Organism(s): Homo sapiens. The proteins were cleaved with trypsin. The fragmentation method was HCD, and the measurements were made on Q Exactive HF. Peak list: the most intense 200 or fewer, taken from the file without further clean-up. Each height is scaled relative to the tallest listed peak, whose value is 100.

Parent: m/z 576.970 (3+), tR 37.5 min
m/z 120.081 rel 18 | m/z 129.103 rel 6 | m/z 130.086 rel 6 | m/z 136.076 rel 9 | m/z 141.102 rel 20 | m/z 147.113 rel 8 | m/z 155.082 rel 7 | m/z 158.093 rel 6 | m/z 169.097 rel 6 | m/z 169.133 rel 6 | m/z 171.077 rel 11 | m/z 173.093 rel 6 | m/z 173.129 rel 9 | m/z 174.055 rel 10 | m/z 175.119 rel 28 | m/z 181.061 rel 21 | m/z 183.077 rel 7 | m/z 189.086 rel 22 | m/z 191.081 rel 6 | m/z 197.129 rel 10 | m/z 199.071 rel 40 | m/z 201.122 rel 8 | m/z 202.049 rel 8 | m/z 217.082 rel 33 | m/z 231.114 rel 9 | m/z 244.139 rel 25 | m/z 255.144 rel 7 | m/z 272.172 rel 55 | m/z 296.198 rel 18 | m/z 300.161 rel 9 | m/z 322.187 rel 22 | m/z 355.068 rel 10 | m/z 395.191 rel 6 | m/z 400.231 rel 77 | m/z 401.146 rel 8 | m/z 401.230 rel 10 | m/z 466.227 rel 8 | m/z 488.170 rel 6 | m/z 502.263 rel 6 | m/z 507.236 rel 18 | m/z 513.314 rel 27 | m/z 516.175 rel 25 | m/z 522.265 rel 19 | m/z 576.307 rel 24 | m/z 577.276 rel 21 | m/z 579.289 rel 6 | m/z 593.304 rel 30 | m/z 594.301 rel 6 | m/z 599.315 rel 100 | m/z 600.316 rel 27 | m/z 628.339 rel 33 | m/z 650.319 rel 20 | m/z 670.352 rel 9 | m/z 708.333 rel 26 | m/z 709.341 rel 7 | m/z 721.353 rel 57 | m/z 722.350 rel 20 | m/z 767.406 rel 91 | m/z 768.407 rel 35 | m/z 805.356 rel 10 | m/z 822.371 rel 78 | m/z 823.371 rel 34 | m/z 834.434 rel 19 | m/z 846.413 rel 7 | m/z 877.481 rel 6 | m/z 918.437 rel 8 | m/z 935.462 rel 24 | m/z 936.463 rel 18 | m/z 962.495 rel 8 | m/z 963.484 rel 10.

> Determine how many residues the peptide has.
17 residues long.

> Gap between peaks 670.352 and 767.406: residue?
The gap equals 97.054 and corresponds to proline (P), which has a residue mass of 97.053.

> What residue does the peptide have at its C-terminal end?
Arginine, written R.

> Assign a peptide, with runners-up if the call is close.
APSPPEAALQPAPTEPR
Posterior probability: 99%

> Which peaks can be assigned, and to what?
175.119 → y1 +R
272.172 → y2 +P
502.263 → y4 +TE
599.315 → y5 +P
300.161 → y5^2
670.352 → y6 +A
767.406 → y7 +P
169.097 → b2 +AP
650.319 → b7
721.353 → b8 +A
834.434 → b9 +L
962.495 → b10 +Q
158.093 → y1-NH3
255.144 → y2-NH3
141.102 → a2
395.191 → int(PPEA)
466.227 → int(PPEAA)
600.316 → y5 13C
722.350 → b8 13C
768.407 → y7 13C

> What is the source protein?
Protein kintoun (DNAAF2, Q9NVR5), residues 238 to 254.

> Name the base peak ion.
m/z 599.315 is y5: the last 5 residues (PTEPR), charge 1+.